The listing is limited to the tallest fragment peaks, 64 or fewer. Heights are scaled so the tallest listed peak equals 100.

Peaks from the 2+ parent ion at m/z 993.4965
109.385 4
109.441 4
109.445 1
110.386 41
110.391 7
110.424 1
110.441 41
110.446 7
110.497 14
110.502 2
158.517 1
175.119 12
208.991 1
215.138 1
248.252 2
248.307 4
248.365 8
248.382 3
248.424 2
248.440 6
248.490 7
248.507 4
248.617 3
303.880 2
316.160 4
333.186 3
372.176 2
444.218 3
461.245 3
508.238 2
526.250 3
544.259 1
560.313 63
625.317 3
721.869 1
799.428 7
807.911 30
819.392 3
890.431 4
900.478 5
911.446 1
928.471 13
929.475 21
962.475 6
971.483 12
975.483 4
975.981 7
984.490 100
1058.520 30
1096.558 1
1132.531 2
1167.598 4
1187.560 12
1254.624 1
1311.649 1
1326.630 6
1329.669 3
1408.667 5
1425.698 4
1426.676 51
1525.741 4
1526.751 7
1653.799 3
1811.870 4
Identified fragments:
175.119 y(1) +R
333.186 y(3) +GT
461.245 y(4) +Q
560.313 y(5) +V
819.392 y(8) +SGD
890.431 y(9) +A
1058.520 y(11) +PA
1187.560 y(12) +E
721.869 y(14)++ +VR
807.911 y(16)++ +AT
372.176 b(3) +ELE
544.259 b(5) +AT
799.428 b(7) +VR
928.471 b(8) +E
1096.558 b(10) +PA
1167.598 b(11) +A
1254.624 b(12) +S
1311.649 b(13) +G
1426.676 b(14) +D
1525.741 b(15) +V
1653.799 b(16) +Q
1811.870 b(18) +GT
316.160 y(3)-NH3
444.218 y(4)-NH3
1326.630 y(13)-NH3
1425.698 y(14)-NH3
1526.751 y(15)-NH3
526.250 b(5)-H2O
625.317 b(6)-H2O
911.446 b(8)-NH3
1408.667 b(14)-H2O
215.138 a(2)
900.478 a(8)
984.490 precursor-H2O++
Match: ELEATVREPAASGDVQGTR
Confidence in the match: 99%
Modified residues: none | Formula: C81H136N26O32 | Calculated mass: 1984.9814 Da | Precursor mass error: -1.5 ppm | Matched intensity: 64% | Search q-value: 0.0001 | Protein: Xin actin-binding repeat-containing protein 1 (XIRP1, Q702N8) | Species: Homo sapiens | Residues whose order the peaks leave open: E1-E3, A4-T5, V6-R7, P9-A10, G17-T18

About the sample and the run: Species of origin: Homo sapiens. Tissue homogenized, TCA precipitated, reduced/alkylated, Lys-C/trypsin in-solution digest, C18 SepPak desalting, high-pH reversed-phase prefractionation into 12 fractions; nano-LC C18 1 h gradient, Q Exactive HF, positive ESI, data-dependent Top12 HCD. Proteins were cut into peptides with trypsin. Fragmentation method: HCD.